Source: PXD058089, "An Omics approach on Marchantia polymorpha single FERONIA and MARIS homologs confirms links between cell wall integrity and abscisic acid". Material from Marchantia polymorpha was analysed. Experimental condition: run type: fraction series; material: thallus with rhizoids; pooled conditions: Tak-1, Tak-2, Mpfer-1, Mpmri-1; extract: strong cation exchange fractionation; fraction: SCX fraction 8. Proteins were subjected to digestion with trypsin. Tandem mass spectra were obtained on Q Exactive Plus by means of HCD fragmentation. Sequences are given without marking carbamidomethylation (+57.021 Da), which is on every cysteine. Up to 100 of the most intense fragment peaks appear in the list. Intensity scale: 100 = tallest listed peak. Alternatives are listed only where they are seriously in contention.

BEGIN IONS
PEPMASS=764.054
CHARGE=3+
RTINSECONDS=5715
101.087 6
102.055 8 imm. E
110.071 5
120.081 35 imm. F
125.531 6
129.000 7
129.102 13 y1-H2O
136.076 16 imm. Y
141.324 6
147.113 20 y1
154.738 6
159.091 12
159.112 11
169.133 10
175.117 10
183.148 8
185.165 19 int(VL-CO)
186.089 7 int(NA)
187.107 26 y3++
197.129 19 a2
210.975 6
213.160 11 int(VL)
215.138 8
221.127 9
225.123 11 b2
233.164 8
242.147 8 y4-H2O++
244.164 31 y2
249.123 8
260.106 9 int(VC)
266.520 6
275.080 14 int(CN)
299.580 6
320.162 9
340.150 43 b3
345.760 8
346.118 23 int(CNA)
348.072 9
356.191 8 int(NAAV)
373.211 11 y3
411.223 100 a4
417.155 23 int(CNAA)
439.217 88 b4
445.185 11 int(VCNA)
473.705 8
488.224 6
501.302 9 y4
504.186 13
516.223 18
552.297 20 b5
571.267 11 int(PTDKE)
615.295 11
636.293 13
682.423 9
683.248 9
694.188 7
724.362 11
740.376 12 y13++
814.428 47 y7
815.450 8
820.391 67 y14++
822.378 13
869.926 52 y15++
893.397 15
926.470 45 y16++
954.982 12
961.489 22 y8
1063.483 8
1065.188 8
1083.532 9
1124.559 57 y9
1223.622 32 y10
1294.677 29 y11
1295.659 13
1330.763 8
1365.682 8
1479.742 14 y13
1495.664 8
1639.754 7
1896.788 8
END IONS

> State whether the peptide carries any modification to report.
The answer is yes: cyclisation to pyroglutamate on the N-terminus.

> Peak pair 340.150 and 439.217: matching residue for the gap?
It works out to 99.067, which fits valine (V) (residue mass 99.068).

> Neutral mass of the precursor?
A neutral mass of 2289.140 Da follows from (m/z − 1.00728) × 3.

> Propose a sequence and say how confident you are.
{"[Gln->pyro-Glu]-QLDVLVCNAAVYFPTDKEPK": "99%"}